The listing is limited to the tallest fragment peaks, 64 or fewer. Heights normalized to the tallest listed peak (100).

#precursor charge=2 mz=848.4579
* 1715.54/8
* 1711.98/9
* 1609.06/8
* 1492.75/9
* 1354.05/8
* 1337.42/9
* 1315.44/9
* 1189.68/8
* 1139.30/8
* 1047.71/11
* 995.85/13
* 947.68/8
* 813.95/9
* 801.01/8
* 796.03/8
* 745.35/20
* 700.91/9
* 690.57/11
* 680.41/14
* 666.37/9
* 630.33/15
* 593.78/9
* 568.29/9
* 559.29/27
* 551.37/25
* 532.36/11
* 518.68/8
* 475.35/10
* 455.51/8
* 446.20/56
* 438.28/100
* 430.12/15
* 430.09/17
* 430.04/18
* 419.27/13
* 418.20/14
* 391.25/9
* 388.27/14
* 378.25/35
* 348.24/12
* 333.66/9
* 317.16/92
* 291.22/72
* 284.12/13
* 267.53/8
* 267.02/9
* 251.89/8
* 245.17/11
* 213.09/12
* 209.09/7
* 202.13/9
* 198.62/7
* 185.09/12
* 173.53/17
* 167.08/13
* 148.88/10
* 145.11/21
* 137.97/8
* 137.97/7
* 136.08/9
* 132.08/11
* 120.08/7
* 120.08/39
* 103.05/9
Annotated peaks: 291.22 (y1+ +K[iTRAQ4plex]); 438.28 (y2+ +F); 551.37 (y3+ +I); 680.41 (y4+ +E); 202.13 (b1+ +[iTRAQ4plex]-G); 317.16 (b2+ +D); 446.20 (b3+ +E); 559.29 (b4+ +L); 630.33 (b5+ +A); 745.35 (b6+ +D); 418.20 (a3+); 120.08 (imm. F); 145.11 (cleaved tag)
Proposed peptide: [iTRAQ4plex]-GDELADSALEIFK[iTRAQ4plex]
Assignment confidence: almost certain
Also possible: n/a
Modified residues: an iTRAQ 4-plex tag on the N-terminus and an iTRAQ 4-plex tag on K13
Calculated mass: 1694.8971 Da
Precursor error: +2.5 ppm
Cleavages seen: 10 of 12
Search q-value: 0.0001
From protein: Transforming growth factor-beta-induced protein ig-h3 (TGFBI, Q15582)
Residues: 643-655
Precursor neutral mass: 1694.901 Da
Stretches of unproven order: S7-L9

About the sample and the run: The sample was taken from Homo sapiens. Pooled tissue disrupted in liquid nitrogen, lysed in 0.5% SDS/100 mM TEAB, BCA assay; serum pooled and depleted with MARS-14 column; iTRAQ labelling; LC-MS/MS on LTQ Orbitrap. Sample conditions: material: brain vessel tissue; groups in itraq mix: control and three intracranial aneurysm subgroups (pooled). Enzymatic digestion was performed using trypsin. Which instrument and fragmentation? LTQ Orbitrap and HCD.